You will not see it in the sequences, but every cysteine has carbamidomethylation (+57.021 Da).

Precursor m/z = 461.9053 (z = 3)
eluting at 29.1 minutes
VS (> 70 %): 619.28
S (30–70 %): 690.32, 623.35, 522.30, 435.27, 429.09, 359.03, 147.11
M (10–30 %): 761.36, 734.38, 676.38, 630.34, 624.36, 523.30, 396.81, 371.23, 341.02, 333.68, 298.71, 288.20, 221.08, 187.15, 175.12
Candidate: FREADAATSFLR
Confidence: 0.99
Modifications: none | Precursor error: -0.1 ppm | Matched intensity: 55% | Backbone bonds with an ion: 7 of 11 | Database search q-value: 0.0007 | Peptide ends: one end was not made by the enzyme | Order taken from the database: F1-D5
Peak assignments: y1 at 175.12, y2 at 288.20, y3 at 435.27, y4 at 522.30, b5 at 619.28, y5 at 623.35, y6-H2O at 676.38, b6 at 690.32, b7 at 761.36

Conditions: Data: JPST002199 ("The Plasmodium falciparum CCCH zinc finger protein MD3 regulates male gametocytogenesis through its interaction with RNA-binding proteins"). Experimental condition: organism: Plasmodium falciparum. Proteolysis was carried out with trypsin. Spectra were acquired by HCD fragmentation.